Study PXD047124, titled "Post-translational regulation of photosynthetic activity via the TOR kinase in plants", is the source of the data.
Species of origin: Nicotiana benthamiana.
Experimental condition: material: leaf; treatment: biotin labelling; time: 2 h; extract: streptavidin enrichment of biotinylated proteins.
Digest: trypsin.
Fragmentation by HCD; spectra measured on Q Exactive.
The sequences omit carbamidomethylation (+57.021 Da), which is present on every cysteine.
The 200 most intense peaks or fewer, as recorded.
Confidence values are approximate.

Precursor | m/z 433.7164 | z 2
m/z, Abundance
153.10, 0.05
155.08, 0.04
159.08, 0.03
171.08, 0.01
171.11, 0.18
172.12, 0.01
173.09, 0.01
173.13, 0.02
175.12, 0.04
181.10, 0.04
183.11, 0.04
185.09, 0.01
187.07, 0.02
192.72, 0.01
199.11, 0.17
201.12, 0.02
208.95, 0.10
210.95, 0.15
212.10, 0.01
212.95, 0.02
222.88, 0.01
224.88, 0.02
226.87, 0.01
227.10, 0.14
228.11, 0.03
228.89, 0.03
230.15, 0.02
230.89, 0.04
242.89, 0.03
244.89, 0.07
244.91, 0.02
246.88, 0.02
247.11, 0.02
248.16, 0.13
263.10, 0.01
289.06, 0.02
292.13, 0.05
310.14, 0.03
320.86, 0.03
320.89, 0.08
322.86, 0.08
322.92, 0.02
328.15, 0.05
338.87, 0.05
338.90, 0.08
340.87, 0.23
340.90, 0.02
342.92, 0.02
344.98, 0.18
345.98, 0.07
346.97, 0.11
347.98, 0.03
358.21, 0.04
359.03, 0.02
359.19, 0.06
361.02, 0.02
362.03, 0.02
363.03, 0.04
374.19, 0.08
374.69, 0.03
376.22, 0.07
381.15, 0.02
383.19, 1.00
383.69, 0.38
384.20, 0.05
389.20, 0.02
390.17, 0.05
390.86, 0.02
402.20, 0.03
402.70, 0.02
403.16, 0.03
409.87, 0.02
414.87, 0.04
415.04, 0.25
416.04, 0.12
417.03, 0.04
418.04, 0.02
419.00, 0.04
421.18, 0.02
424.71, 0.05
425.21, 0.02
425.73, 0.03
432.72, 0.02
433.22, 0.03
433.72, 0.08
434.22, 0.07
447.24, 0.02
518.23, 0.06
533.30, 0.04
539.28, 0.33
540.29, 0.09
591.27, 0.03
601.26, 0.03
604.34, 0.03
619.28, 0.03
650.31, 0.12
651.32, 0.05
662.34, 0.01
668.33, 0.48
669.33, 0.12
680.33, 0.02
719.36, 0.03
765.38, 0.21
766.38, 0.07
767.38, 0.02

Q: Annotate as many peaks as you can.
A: 171.11 a2, 172.12 a2 M+1, 181.10 b2-18, 199.11 b2, 227.10 internal PE, 228.11 internal PE M+1, 230.15 y2-18, 248.16 y2, 292.13 internal YQ, 310.14 b3-18, 328.15 b3, 358.21 y3-18, 359.19 y3-17, 374.19 y6-18^2, 374.69 y6-18^2 M+1, 376.22 y3, 383.19 y6^2, 383.69 y6^2 M+1, 384.20 y6^2 M+2, 390.17 internal PEY, 403.16 internal EYQ-18, 421.18 internal EYQ, 424.71 precursor-18^2, 425.21 precursor-18^2 M+1, 433.72 precursor^2, 434.22 precursor^2 M+1, 518.23 internal PEYQ, 539.28 y4, 540.29 y4 M+1, 601.26 b5-18, 619.28 b5, 650.31 y5-18, 651.32 y5-18 M+1, 668.33 y5, 669.33 y5 M+1, 765.38 y6, 766.38 y6 M+1, 767.38 y6 M+2

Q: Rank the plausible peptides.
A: TPEYQTK, probability 0.98

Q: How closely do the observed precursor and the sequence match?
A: Theory gives m/z 433.7164; the error is then +0.1 ppm.

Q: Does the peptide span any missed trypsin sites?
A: The peptide contains none.

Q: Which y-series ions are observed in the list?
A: y2, y3, y4, y5 and y6.

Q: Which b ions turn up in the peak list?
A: b2, b3 and b5.